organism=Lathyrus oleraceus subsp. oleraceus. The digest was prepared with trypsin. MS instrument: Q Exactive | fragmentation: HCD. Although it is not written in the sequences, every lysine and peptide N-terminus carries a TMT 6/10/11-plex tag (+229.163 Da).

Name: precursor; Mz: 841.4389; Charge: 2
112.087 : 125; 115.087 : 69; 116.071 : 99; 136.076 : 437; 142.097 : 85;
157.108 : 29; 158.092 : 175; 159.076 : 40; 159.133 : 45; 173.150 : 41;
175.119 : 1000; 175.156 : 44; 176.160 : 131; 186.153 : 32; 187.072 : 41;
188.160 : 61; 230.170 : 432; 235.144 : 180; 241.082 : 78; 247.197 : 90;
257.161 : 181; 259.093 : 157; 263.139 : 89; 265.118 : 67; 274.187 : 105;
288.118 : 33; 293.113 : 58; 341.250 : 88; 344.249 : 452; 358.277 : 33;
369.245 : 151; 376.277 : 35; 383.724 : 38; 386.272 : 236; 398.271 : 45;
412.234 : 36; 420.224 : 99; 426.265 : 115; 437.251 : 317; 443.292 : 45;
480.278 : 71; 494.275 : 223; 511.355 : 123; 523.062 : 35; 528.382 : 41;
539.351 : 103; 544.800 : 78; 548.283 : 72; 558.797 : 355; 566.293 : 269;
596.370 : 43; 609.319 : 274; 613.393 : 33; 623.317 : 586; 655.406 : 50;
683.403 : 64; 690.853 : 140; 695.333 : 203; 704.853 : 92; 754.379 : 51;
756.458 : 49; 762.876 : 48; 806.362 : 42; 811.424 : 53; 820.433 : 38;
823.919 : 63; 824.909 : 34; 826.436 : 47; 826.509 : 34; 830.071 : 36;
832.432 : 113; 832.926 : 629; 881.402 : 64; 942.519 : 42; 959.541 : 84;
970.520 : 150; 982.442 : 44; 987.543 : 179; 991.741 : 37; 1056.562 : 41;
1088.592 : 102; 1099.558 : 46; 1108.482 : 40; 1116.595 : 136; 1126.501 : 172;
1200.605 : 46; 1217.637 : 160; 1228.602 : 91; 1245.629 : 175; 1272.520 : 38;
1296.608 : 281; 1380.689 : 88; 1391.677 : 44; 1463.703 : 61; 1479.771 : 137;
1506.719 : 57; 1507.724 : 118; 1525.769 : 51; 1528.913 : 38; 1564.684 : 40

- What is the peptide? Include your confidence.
  RGIGSTGEEEYVR
Est. probability: 99%
Could also be: n/a

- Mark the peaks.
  {"112.087": "imm. R-NH3", "136.076": "imm. Y", "157.108": "y1-H2O", "158.092": "y1-NH3", "159.076": "internal TG", "175.119": "y1", "187.072": "internal GE", "230.170": "tag ion", "235.144": "internal YV-CO", "241.082": "internal EE-H2O", "257.161": "y2-NH3", "259.093": "internal EE", "263.139": "internal YV", "265.118": "internal EY-CO", "274.187": "y2", "288.118": "internal TGE", "293.113": "internal EY", "358.277": "a1", "386.272": "b1", "420.224": "y3-NH3", "426.265": "b2-NH3", "437.251": "y3", "443.292": "b2", "494.275": "b8(2+)", "528.382": "a3", "539.351": "b3-NH3", "548.283": "y4-H2O", "558.797": "b9(2+)", "566.293": "y4", "596.370": "b4-NH3", "613.393": "b4", "623.317": "b10(2+)", "683.403": "b5-NH3", "695.333": "y5", "704.853": "b11(2+)", "754.379": "b12(2+)", "806.362": "y6-H2O", "832.432": "p-H2O(2+)", "832.926": "p-NH3(2+)", "881.402": "y7", "959.541": "a8", "970.520": "b8-NH3", "982.442": "y8", "987.543": "b8", "1099.558": "b9-NH3", "1108.482": "y10-H2O", "1126.501": "y10", "1217.637": "a10", "1228.602": "b10-NH3", "1245.629": "b10", "1296.608": "y12"}